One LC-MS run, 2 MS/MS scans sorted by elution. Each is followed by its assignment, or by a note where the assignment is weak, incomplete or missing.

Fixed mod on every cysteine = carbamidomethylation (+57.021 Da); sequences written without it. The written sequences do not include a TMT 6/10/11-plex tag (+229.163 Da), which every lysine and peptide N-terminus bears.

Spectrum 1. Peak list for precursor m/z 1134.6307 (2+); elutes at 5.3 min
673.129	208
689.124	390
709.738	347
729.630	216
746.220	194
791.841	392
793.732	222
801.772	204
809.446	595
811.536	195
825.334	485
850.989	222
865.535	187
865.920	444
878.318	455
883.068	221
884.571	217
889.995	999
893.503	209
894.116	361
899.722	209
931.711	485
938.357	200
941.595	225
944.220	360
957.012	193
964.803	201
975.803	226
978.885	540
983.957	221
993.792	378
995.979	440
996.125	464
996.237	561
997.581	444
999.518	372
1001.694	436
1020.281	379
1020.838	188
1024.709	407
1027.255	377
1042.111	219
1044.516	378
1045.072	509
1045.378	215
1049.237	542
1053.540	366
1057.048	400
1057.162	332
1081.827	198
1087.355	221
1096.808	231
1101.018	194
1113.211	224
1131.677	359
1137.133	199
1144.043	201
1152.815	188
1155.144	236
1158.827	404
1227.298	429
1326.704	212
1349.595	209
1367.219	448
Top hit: not identified

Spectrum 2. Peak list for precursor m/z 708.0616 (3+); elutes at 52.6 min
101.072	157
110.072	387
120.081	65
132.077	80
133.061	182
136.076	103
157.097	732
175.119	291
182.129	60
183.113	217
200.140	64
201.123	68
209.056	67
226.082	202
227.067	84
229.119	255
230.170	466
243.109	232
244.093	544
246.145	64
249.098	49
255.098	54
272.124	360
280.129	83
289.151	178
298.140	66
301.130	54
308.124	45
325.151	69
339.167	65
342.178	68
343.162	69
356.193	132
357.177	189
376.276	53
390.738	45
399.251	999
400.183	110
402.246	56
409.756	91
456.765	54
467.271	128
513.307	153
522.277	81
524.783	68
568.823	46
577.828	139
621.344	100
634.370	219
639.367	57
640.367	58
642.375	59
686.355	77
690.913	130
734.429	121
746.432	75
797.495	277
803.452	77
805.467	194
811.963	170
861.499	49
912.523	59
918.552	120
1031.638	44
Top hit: unknown
Seems to contain ions of: YEVLALLYHEPPEDDKASQR (4+, m/z 708.63): y1 175.12, b2 522.28, b3 621.34, b4 734.43, b5 805.47, b6 918.55, b7 1031.64

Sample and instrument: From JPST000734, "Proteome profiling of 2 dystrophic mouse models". Sample source (organism): Mus musculus. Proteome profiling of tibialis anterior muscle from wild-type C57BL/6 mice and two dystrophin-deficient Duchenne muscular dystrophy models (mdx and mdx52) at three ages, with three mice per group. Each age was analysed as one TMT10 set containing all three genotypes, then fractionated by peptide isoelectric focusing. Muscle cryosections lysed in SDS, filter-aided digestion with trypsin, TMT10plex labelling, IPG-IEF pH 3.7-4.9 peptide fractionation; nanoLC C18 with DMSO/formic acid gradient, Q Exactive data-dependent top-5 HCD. Sample conditions: strain: C57BL/6 background; material: tibialis anterior muscle; health: mixed: healthy and Duchenne muscular dystrophy models; time: 16 weeks of age; multiplexed genotypes: wild type, mdx, mdx52 (3 mice each); fraction: IEF fraction 45. Digestion was done with trypsin. Spectra were recorded on Q Exactive using HCD fragmentation.